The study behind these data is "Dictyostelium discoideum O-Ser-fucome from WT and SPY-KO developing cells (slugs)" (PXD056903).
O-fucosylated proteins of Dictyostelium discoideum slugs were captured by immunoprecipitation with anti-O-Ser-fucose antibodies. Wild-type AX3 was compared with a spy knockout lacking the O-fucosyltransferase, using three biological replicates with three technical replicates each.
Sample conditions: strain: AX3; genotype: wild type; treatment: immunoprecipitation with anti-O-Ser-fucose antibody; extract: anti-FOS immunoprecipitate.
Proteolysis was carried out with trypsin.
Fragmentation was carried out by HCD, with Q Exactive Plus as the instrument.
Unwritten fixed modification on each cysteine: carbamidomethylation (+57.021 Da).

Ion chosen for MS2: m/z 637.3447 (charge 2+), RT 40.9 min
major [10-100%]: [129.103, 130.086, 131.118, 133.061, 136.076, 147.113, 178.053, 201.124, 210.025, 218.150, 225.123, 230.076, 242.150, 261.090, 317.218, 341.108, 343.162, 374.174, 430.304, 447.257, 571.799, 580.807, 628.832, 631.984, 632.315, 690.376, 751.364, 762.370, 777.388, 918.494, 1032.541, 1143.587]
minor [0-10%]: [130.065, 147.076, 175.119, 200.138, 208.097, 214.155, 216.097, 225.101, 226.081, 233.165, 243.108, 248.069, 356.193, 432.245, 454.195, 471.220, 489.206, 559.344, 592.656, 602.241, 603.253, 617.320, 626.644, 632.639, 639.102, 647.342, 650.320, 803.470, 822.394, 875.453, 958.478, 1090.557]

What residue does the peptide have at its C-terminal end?
That is lysine (K).

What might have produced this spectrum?
#1 IQNDLMELVAK [99%]

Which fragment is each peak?
y1-H2O+ 129.103
y1-NH3+ 130.086
y1+ 147.113
y2-H2O+ 200.138
y2-NH3+ 201.124
a2+ 214.155
y2+ 218.150
b2-NH3+ 225.123
internal ND 230.076
b2+ 242.150
internal QN 243.108
internal ME 261.090
y3+ 317.218
internal NDL 343.162
b3+ 356.193
internal LME 374.174
y4+ 430.304
b4-NH3+ 454.195
b4+ 471.220
y5+ 559.344
y10-H2O++ 571.799
y10++ 580.807
precursor-NH3++ 628.832
y7+ 803.470
y8+ 918.494
y9+ 1032.541

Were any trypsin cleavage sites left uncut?
No missed sites.

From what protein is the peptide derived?
Uncharacterized protein (DDB_G0293126, Q54C69), residues 99 to 109.